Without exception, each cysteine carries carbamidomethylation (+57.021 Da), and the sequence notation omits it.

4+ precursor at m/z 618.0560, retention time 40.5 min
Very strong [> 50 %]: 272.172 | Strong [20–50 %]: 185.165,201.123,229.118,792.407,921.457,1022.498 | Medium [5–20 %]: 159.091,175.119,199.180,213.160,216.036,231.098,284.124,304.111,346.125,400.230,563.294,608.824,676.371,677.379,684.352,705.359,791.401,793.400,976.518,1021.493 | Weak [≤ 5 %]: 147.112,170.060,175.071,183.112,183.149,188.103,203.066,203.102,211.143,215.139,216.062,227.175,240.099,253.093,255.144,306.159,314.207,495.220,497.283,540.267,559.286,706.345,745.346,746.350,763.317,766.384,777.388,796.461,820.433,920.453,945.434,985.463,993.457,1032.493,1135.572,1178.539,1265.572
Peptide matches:
1. VESSPSRSDYINASPIIEHDPR	0.90
Modifications: none
Intensity explained: 35%
Backbone bonds with an ion: 6 of 21
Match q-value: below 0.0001
From protein: Receptor-type tyrosine-protein phosphatase-like N (PTPRN, P56722)
Position in protein: 755-776
Stretches of unproven order: V1-E2, S3-D9, Y10-S14, P15-I16, I17-D20
Interpreted peaks: y1+ 175.119, a2+ 201.123, b2+ 229.118, y2-NH3+ 255.144, y2+ 272.172, internal-ESS 304.111, internal-IEHD 495.220, y10-NH3++ 559.286, internal-PIIEHD 705.359, y6+ 766.384, b9+ 945.434, y8+ 976.518

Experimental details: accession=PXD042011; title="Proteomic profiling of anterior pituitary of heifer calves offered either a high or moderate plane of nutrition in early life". The sample is from Bos taurus. Sample conditions: material: anterior pituitary; time: 21 weeks of age. Proteolysis was carried out with trypsin. The measurements used Q Exactive HF as the mass spectrometer and HCD for fragmentation.